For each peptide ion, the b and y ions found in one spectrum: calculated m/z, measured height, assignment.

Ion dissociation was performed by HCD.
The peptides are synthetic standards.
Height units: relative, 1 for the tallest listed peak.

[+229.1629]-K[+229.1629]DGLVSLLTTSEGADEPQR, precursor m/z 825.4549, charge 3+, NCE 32
175.12 [0.08] = y1
294.22 [0.01] = b1(2+)
351.73 [0.35] = b2(2+)
380.24 [0.05] = b3(2+)
400.23 [0.34] = y3
436.78 [0.26] = b4(2+)
486.32 [0.42] = b5(2+)
529.27 [0.44] = y4
529.83 [0.76] = b6(2+)
586.38 [1.00] = b7(2+)
595.77 [0.01] = y11(2+)
642.92 [0.90] = b8(2+)
644.30 [0.08] = y5
693.44 [0.38] = b9(2+)
702.46 [0.05] = b2
715.34 [0.06] = y6
743.97 [0.11] = b10(2+)
772.36 [0.35] = y7
787.48 [0.06] = b11(2+)
852.00 [0.11] = b12(2+)
872.56 [0.06] = b4
880.51 [0.07] = b13(2+)
901.40 [0.16] = y8
916.03 [0.04] = b14(2+)
971.63 [0.07] = b5
973.55 [0.16] = b15(2+)
988.43 [0.29] = y9
1038.07 [0.08] = b16(2+)
1058.66 [0.05] = b6
1089.48 [0.28] = y10
1150.62 [0.03] = b18(2+)
1171.75 [0.05] = b7
1190.53 [0.40] = y11
1284.83 [0.06] = b8
1303.61 [0.16] = y12
1385.88 [0.02] = b9
1416.70 [0.04] = y13
1503.73 [0.07] = y14
1602.80 [0.02] = y15
1772.90 [0.02] = y17

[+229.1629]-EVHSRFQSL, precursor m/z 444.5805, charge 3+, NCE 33
110.07 [0.80] = Imm-H
132.10 [0.47] = y1
219.13 [0.31] = y2
298.17 [0.27] = b3(2+)
341.69 [0.05] = b4(2+)
359.21 [0.77] = b1
419.74 [0.38] = b5(2+)
437.73 [0.12] = y7(2+)
458.28 [0.94] = b2
487.26 [0.02] = y8(2+)
493.27 [0.30] = b6(2+)
557.30 [1.00] = b7(2+)
595.34 [0.05] = b3
600.82 [0.42] = b8(2+)
650.36 [0.07] = y5
682.37 [0.02] = b4
737.39 [0.48] = y6
874.45 [0.03] = y7

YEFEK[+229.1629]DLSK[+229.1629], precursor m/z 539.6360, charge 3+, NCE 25
293.11 [0.44] = b2
376.28 [0.30] = y1
440.18 [0.03] = b3
463.31 [1.00] = y2
463.74 [0.11] = b5(2+)
521.26 [0.15] = b6(2+)
524.84 [0.28] = y5(2+)
576.39 [0.16] = y3
577.80 [0.11] = b7(2+)
589.36 [0.31] = y6(2+)
662.90 [0.82] = y7(2+)
691.42 [0.24] = y4
727.42 [0.09] = y8(2+)
1041.51 [0.02] = b6

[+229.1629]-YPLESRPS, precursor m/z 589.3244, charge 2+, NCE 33
203.10 [0.38] = y2
359.20 [0.04] = y3
393.23 [0.88] = b1
446.24 [0.76] = y4
488.28 [1.00] = b6(2+)
490.29 [0.03] = b2
536.80 [0.11] = b7(2+)
575.28 [0.03] = y5
603.37 [0.14] = b3
688.36 [0.03] = y6
732.41 [0.61] = b4
785.42 [0.96] = y7
819.45 [0.05] = b5

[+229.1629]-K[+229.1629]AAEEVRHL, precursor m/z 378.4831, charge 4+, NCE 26
132.10 [0.29] = y1
262.67 [0.70] = y4(2+)
269.16 [0.06] = y2
294.22 [0.06] = b1(2+)
327.19 [0.09] = y5(2+)
329.74 [0.12] = b2(2+)
365.25 [0.34] = b3(2+)
414.92 [0.68] = b7(3+)
425.26 [0.21] = y3
429.78 [0.63] = b4(2+)
460.61 [1.00] = b8(3+)
494.30 [0.98] = b5(2+)
524.33 [0.13] = y4
543.83 [0.06] = b6(2+)
621.88 [0.45] = b7(2+)
653.37 [0.11] = y5

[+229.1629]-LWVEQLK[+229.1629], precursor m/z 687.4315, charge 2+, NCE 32
343.25 [1.00] = b1
376.28 [0.52] = y1
489.36 [0.28] = y2
516.31 [0.01] = y6(2+)
529.33 [0.59] = b2
617.42 [0.39] = y3
628.40 [0.41] = b3
746.46 [0.62] = y4
757.44 [0.38] = b4
845.53 [0.50] = y5
885.50 [0.32] = b5
998.59 [0.22] = b6
1031.61 [0.81] = y6

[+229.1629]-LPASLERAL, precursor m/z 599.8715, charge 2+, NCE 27
203.14 [0.03] = y2
343.25 [1.00] = b1
359.24 [0.12] = y3
428.75 [0.04] = y8(2+)
498.81 [0.24] = b7(2+)
511.34 [0.03] = b3
534.32 [0.11] = b8(2+)
598.38 [0.03] = b4
601.37 [0.06] = y5
688.40 [0.01] = y6
711.46 [0.05] = b5
840.50 [0.08] = b6
856.49 [0.64] = y8

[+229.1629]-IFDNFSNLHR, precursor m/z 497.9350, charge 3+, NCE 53
156.59 [0.04] = y2(2+)
175.12 [0.80] = y1
312.18 [0.22] = y2
343.25 [1.00] = b1
425.26 [0.11] = y3
490.32 [0.30] = b2
539.30 [0.09] = y4
605.35 [0.77] = b3
626.34 [0.12] = y5
719.39 [0.12] = b4

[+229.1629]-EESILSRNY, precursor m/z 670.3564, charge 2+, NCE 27
182.08 [0.12] = y1
296.12 [0.15] = y2
359.21 [0.30] = b1
488.26 [0.39] = b2
522.80 [0.74] = b7(2+)
539.26 [0.08] = y4
575.29 [0.42] = b3
579.82 [0.57] = b8(2+)
652.34 [0.17] = y5
688.37 [1.00] = b4
765.43 [0.12] = y6
801.46 [0.76] = b5
852.46 [0.49] = y7
888.49 [0.26] = b6
981.50 [0.44] = y8

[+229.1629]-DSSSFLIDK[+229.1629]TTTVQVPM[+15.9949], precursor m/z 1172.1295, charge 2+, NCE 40
166.05 [0.31] = y1
263.11 [1.00] = y2
345.20 [0.46] = b1
362.17 [0.04] = y3
432.23 [0.20] = b2
519.26 [0.17] = b3
606.29 [0.27] = b4
753.36 [0.42] = b5
776.93 [0.09] = b10(2+)
827.46 [0.10] = b11(2+)
866.45 [0.37] = b6
869.49 [0.31] = y13(2+)
877.98 [0.13] = b12(2+)
927.52 [0.08] = b13(2+)
979.53 [0.13] = b7
991.55 [0.05] = b14(2+)
1094.56 [0.27] = b8

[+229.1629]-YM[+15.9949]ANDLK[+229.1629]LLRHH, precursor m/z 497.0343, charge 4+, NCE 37
156.08 [1.00] = y1
281.66 [0.02] = y4(2+)
293.14 [0.07] = y2
338.21 [0.05] = y5(2+)
344.89 [0.01] = y6(3+)
382.59 [0.13] = y7(3+)
393.23 [0.78] = b1
420.93 [0.02] = y8(3+)
449.24 [0.10] = y3
458.94 [0.03] = y9(3+)
482.62 [0.02] = y10(3+)
516.84 [0.58] = y6(2+)
540.27 [0.39] = b2
562.32 [0.16] = y4
565.00 [0.10] = b10(3+)
573.38 [0.31] = y7(2+)
610.69 [0.05] = b11(3+)
611.31 [0.12] = b3
630.89 [0.28] = y8(2+)
655.86 [0.07] = b7(2+)
675.40 [0.17] = y5
687.91 [0.12] = y9(2+)
712.40 [0.02] = b8(2+)
723.43 [0.03] = y10(2+)
725.35 [0.03] = b4
768.95 [0.01] = b9(2+)
840.38 [0.09] = b5
847.00 [0.01] = b10(2+)